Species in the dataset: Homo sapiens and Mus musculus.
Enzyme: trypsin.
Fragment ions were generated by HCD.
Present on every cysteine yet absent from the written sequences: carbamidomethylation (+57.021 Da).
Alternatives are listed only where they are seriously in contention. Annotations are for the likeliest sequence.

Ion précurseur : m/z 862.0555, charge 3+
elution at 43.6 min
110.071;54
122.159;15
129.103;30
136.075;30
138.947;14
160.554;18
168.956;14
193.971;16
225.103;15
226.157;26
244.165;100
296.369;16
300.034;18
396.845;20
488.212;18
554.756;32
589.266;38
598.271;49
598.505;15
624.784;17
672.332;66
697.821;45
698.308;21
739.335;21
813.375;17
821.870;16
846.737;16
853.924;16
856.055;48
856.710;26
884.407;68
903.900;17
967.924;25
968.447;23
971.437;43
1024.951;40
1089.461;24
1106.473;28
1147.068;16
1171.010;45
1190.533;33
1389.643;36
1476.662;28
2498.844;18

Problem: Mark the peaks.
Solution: y(2) = 244.165, b(8) = 884.407, b(6) = 672.332, Imm-H = 110.071, b(11)(2+) = 598.271, precursor-H2O(3+) = 856.055, b(20)(2+) = 1171.010, b(13)(2+) = 697.821, b(9) = 971.437, b(18)(2+) = 1024.951, b(11)-H2O(2+) = 589.266, y(11) = 1389.643, y(9) = 1190.533, b(10)(2+) = 554.756, Imm-Y = 136.075, y(1)-H2O = 129.103, b(19)(2+) = 1106.473, y(12) = 1476.662, y(2)-H2O = 226.157, b(17)(2+) = 967.924, b(14)-H2O(2+) = 739.335, b(4) = 488.212, b(12)-H2O(2+) = 624.784, b(15)-NH3(2+) = 813.375, b(15)(2+) = 821.870

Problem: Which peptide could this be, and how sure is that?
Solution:
#1 TRDDALPDSHSAQTFYENYEPK (0.98)

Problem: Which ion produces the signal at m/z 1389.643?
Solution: The identity of the m/z 1389.643 peak is y(11): the last 11 residues (AQTFYENYEPK), charge 1+.

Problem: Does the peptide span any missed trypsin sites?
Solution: Missed sites: 1, after R2.

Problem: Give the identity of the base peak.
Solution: The ion at m/z 244.165 is y(2), corresponding to the last 2 residues (PK), charge 1+.

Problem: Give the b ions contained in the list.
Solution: b4, b6, b8, b9, b10, b11, b13, b15, b17, b18, b19 and b20.